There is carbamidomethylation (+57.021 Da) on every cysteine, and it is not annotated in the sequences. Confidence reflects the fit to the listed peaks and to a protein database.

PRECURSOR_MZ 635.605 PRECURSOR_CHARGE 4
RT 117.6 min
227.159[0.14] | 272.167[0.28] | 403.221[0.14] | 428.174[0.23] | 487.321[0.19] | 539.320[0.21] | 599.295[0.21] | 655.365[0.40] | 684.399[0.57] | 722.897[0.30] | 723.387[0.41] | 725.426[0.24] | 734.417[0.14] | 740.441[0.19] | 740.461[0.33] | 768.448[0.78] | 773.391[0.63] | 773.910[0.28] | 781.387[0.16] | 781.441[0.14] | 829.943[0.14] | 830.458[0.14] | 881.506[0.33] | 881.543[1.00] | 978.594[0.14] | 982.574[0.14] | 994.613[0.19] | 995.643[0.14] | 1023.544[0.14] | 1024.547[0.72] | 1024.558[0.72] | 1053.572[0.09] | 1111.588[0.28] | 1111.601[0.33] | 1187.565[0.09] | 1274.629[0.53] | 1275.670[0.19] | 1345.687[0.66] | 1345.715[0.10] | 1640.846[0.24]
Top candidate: GLHLAYLLLTVAYSPQDPNTKPK (0.90)
Modifications: none | Molecular formula: C118H187N29O33 | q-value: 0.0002 | Organism: Fasciola hepatica
Fragment annotation:
- y6, 684.399
- y9, 1024.547
- y10, 1111.588
- y11, 1274.629
- y12, 1345.687
- y14^2+, 773.391
- y15^2+, 829.943
- y18^2+, 1024.558
- b6, 655.365
- b7, 768.448
- b9, 994.613
- y15-H2O, 1640.846
- b10-H2O^2+, 539.320

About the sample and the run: In terms of species, the sample is from Fasciola hepatica. Sample conditions: material: extracellular vesicles from excretory-secretory products; time: adult stage, 5 h culture; extract: gravity flow dialysis isolation. The digest was prepared with trypsin.